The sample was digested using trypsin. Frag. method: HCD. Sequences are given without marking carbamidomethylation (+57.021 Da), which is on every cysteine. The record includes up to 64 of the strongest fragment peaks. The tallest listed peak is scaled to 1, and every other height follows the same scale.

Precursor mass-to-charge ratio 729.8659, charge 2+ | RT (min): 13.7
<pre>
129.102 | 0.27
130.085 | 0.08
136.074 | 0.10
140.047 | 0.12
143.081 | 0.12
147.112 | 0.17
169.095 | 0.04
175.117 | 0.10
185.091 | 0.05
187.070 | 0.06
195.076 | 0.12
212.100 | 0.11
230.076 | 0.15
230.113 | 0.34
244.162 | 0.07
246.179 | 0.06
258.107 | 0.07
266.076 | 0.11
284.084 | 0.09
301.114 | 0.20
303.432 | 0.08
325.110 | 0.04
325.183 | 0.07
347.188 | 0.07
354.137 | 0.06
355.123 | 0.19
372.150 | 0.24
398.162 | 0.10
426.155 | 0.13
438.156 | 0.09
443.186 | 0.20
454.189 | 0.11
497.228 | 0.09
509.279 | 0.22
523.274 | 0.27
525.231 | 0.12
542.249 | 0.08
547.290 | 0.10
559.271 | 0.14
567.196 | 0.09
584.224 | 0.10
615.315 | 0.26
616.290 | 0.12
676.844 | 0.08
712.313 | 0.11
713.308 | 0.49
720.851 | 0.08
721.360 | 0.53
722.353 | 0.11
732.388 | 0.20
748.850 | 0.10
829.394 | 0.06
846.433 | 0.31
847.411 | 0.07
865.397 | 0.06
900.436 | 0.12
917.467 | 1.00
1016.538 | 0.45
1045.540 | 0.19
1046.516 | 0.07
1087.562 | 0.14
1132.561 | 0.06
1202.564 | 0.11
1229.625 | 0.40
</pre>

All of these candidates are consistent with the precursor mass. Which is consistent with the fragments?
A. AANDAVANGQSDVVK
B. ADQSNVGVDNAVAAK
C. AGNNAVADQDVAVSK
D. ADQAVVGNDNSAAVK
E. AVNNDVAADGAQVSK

AANDAVANGQSDVVK, labeled A.

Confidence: 0.98
Marked peaks:
| m/z | ion |
|---|---|
| 129.102 | y(1)-H2O |
| 130.085 | y(1)-NH3 |
| 143.081 | b(2) |
| 147.112 | y(1) |
| 187.070 | DA internal |
| 230.076 | ND internal |
| 246.179 | y(2) |
| 301.114 | AND internal |
| 354.137 | b(4)-H2O |
| 355.123 | b(4)-NH3 |
| 372.150 | b(4) |
| 426.155 | b(5)-NH3 |
| 443.186 | b(5) |
| 525.231 | b(6)-NH3 |
| 542.249 | b(6) |
| 720.851 | precursor-H2O^2 |
| 732.388 | y(7) |
| 829.394 | y(8)-NH3 |
| 846.433 | y(8) |
| 900.436 | y(9)-NH3 |
| 917.467 | y(9) |
| 1016.538 | y(10) |
| 1087.562 | y(11) |